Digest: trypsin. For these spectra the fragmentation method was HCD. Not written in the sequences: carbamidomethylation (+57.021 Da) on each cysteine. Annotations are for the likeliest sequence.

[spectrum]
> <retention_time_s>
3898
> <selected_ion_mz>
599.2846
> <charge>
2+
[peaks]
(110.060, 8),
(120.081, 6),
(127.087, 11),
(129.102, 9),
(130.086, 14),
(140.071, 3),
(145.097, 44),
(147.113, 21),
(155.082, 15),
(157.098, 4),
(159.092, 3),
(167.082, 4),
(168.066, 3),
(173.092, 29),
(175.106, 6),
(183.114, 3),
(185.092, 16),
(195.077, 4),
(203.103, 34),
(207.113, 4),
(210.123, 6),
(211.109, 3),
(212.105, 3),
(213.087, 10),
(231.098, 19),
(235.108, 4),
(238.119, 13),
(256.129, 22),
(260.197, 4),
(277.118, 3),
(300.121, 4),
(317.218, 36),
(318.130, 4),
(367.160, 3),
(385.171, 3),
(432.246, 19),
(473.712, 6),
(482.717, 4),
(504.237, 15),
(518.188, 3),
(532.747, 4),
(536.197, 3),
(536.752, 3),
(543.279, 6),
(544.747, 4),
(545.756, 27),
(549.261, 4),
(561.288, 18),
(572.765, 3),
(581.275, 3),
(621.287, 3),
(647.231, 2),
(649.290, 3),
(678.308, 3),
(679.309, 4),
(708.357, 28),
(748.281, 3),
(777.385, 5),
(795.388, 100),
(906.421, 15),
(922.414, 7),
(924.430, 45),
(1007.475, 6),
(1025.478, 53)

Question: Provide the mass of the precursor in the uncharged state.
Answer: Evaluating 2 × (m/z − 1.00728) gives 1196.555 Da.

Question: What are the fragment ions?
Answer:
m/z 120.081: immonium F
m/z 129.102: y1-H2O
m/z 130.086: y1-NH3
m/z 145.097: a2
m/z 147.113: y1
m/z 155.082: b2-H2O
m/z 173.092: b2
m/z 175.106: int(TT-CO)
m/z 185.092: int(TT-H2O)
m/z 203.103: int(TT)
m/z 207.113: int(SF-CO)
m/z 213.087: int(TE-H2O)
m/z 231.098: int(TE)
m/z 235.108: int(SF)
m/z 256.129: b3-H2O
m/z 260.197: y2
m/z 277.118: int(FE)
m/z 300.121: int(TES-H2O)
m/z 317.218: y3
m/z 318.130: int(TES)
m/z 385.171: b4-H2O
m/z 432.246: y4
m/z 504.237: y9-H2O++
m/z 543.279: y5-H2O
m/z 561.288: y5
m/z 708.357: y6
m/z 777.385: y7-H2O
m/z 795.388: y7
m/z 906.421: y8-H2O
m/z 924.430: y8
m/z 1007.475: y9-H2O
m/z 1025.478: y9

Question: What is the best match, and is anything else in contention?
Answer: ATTESFEDGLK (0.99)

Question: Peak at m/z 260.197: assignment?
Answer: Ion y2 is the peak at m/z 260.197: the last 2 residues (LK), charge 1+.

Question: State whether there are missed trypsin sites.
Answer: There are none.

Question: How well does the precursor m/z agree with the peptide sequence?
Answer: The computed m/z is 599.2853; the error is therefore -1.2 ppm.